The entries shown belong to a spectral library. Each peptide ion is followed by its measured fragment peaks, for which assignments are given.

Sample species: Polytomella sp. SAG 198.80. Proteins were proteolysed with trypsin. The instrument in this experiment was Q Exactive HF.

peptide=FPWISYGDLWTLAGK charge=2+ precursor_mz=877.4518
159.092   10 (Imm-W)
217.133   7 (a2)
245.128   8 (b2)
275.171   7 (y3)
284.139   18 (int(PW))
388.254   8 (y4)
397.224   8 (int(PWI))
431.207   20 (b3)
489.303   15 (y5)
586.300   7
675.383   17 (y6)
704.303   7
722.324   20
754.372   19
786.330   11
788.460   11 (y7)
793.365   24
805.358   8
857.363   13
879.451   17
910.454   11
918.431   11
924.400   15
960.513   28 (y9)
966.428   14 (b8)
988.424   13
995.442   10
1007.478   7
1021.495   9
1052.460   39
1079.513   12 (b9)
1108.540   10
1116.471   13
1118.471   7
1123.538   54
1210.608   100 (y11)
1219.572   12
1255.543   17
1323.696   54 (y12)
1509.761   26 (y13)
Probability correct: 99%